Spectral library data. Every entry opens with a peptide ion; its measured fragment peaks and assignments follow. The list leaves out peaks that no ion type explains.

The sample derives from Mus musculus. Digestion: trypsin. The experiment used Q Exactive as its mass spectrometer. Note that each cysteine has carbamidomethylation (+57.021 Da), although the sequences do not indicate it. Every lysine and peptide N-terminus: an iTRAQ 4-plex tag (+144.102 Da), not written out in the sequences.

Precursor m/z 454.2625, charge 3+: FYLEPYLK
> 102.055/14 (imm E)
> 120.081/10 (imm F)
> 136.076/31 (imm Y)
> 145.108/17 (intact tag)
> 233.128/28 (internal-PY-CO)
> 261.123/7 (internal-PY)
> 264.182/7 (a1+)
> 274.188/2 (y1-NH3+)
> 291.215/100 (y1+)
> 292.177/27 (b1+)
> 332.711/4 (y4++)
> 404.299/90 (y2+)
> 427.245/5 (a2+)
> 540.331/14 (a3+)
> 567.363/37 (y3+)
> 568.325/34 (b3+)
> 664.413/15 (y4+)
> 669.372/4 (a4+)
> 679.357/2 (b4-H2O+)
> 697.369/32 (b4+)
> 794.421/2 (b5+)
How sure: 0.99

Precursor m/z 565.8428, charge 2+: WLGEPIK
> 145.108/43 (intact tag)
> 159.092/8 (imm W)
> 227.102/2 (internal-EP)
> 284.123/3 (internal-GEP)
> 291.215/97 (y1+)
> 303.194/7 (a1+)
> 331.188/28 (b1+)
> 404.299/18 (y2+)
> 444.272/5 (b2+)
> 501.295/6 (b3+)
> 501.352/100 (y3+)
> 602.339/6 (a4+)
> 612.384/9 (y4-H2O+)
> 630.336/18 (b4+)
> 630.393/3 (y4+)
> 669.405/2 (y5-H2O+)
> 687.416/27 (y5+)
> 727.394/3 (b5+)
> 800.500/26 (y6+)
How sure: 0.99

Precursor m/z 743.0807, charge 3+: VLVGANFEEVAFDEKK
> 102.055/17 (imm E)
> 120.081/94 (imm F)
> 145.109/100 (intact tag)
> 185.165/17 (internal-LV-CO)
> 213.160/15 (internal-LV)
> 216.182/25 (a1+)
> 234.123/12 (internal-NF-CO)
> 243.109/18 (internal-GAN)
> 244.178/59 (b1+)
> 259.092/12 (internal-EE)
> 262.119/11 (internal-NF)
> 277.118/18 (internal-FE)
> 282.209/16 (y2++)
> 291.215/79 (y1+)
> 337.725/12 (y3-H2O++)
> 346.731/35 (y3++)
> 357.261/60 (b2+)
> 402.246/20 (internal-EK)
> 404.245/10 (y4++)
> 428.334/17 (a3+)
> 456.330/51 (b3+)
> 477.779/14 (y5++)
> 513.298/24 (y6++)
> 513.352/52 (b4+)
> 562.832/14 (y7++)
> 563.412/52 (y2+)
> 584.390/43 (b5+)
> 670.438/11 (a6+)
> 674.443/31 (y3-H2O+)
> 692.455/66 (y3+)
> 698.432/87 (b6+)
> 807.482/44 (y4+)
> 845.501/28 (b7+)
> 886.457/10 (y13++)
> 954.550/60 (y5+)
> 974.546/18 (b8+)
> 1025.587/93 (y6+)
> 1103.585/18 (b9+)
> 1124.658/35 (y7+)
> 1253.701/21 (y8+)
> 1382.739/13 (y9+)
How sure: 0.99

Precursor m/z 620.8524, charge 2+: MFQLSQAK
> 101.071/14 (imm Q)
> 120.081/22 (imm F)
> 145.108/100 (intact tag)
> 248.155/21 (a1+)
> 276.150/38 (b1+)
> 291.215/98 (y1+)
> 362.252/56 (y2+)
> 423.218/17 (b2+)
> 473.284/24 (y3-NH3+)
> 490.311/12 (y3+)
> 523.283/16 (a3+)
> 551.277/63 (b3+)
> 577.343/78 (y4+)
> 664.363/17 (b4+)
> 690.427/46 (y5+)
> 751.388/12 (b5+)
> 801.462/16 (y6-NH3+)
> 818.486/17 (y6+)
> 965.555/39 (y7+)
How sure: 0.99

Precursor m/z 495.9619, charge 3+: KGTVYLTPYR
> 136.076/65 (imm Y)
> 145.108/43 (intact tag)
> 158.093/21 (y1-NH3+)
> 175.119/100 (y1+)
> 279.186/27 (b3-H2O++)
> 288.190/27 (b3++)
> 321.155/9 (y2-NH3+)
> 328.719/9 (b4-H2O++)
> 337.725/23 (b4++)
> 418.207/30 (y3-NH3+)
> 419.257/21 (b5++)
> 435.235/46 (y3+)
> 536.282/39 (y4+)
> 557.367/23 (b3-H2O+)
> 649.367/45 (y5+)
> 674.445/22 (b4+)
> 812.430/42 (y6+)
> 837.508/14 (b5+)
How sure: 0.99

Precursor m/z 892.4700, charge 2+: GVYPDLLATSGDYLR
> 136.076/31 (imm Y)
> 145.109/36 (intact tag)
> 158.092/9 (y1-NH3+)
> 174.135/14 (a1+)
> 175.119/53 (y1+)
> 202.130/71 (b1+)
> 213.087/24 (internal-PD)
> 271.176/10 (y2-NH3+)
> 273.204/73 (a2+)
> 288.203/7 (y2+)
> 301.199/100 (b2+)
> 326.170/27 (internal-PDL)
> 436.267/44 (a3+)
> 451.266/60 (y3+)
> 464.262/40 (b3+)
> 676.341/19 (b5+)
> 710.347/8 (y6+)
> 789.426/8 (b6+)
> 811.393/11 (y7+)
> 882.434/26 (y8+)
> 995.520/14 (y9+)
> 1108.597/39 (y10+)
> 1223.627/8 (y11+)
> 1320.678/56 (y12+)
> 1483.743/9 (y13+)
How sure: 0.99